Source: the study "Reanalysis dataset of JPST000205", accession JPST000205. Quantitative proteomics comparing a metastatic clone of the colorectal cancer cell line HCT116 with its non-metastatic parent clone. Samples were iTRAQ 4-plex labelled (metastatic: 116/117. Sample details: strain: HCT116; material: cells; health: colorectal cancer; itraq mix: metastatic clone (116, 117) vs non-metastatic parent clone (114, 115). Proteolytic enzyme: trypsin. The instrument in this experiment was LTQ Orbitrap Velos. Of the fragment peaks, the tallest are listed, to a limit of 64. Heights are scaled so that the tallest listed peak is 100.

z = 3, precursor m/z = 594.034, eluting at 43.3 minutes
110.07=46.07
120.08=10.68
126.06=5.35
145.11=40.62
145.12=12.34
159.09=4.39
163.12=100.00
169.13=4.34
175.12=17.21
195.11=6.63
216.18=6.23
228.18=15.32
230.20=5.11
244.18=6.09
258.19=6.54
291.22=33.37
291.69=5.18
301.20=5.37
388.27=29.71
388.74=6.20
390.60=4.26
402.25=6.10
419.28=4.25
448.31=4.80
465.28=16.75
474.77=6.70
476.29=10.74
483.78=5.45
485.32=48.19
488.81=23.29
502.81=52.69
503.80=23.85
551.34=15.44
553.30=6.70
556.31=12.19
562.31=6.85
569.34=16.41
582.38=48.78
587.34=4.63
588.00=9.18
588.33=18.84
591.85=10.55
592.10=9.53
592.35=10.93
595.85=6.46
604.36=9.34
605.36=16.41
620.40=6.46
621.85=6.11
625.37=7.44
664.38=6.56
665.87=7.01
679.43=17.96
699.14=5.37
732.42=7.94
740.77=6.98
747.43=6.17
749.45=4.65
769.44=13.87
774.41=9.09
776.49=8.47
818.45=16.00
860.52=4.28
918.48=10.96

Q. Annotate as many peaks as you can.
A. y(1) (291.22), y(2) (388.27), y(3) (485.32), y(4) (582.38), y(4)^2 (291.69), y(5) (679.43), y(6) (776.49), y(6)^2 (388.74), b(1) (258.19), b(4) (604.36), b(5) (732.42), b(6)^2 (502.81), b(7)^2 (551.34), a(1) (230.20), a(3) (448.31), imm. F (120.08), intact tag (145.11)

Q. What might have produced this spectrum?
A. (itraq4)-LAFQQK(itraq4)PPPPPK(itraq4) (0.99)

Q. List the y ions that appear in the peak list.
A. y1, y2, y3, y4, y5 and y6.

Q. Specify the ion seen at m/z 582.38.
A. The ion at m/z 582.38 is y(4), corresponding to the last 4 residues (PPPK), charge 1+.

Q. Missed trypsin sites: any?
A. Missed sites: 0.

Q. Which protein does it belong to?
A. ATP-dependent clpX-like chaperone, mitochondrial (CLPX, O76031), residues 159 to 170.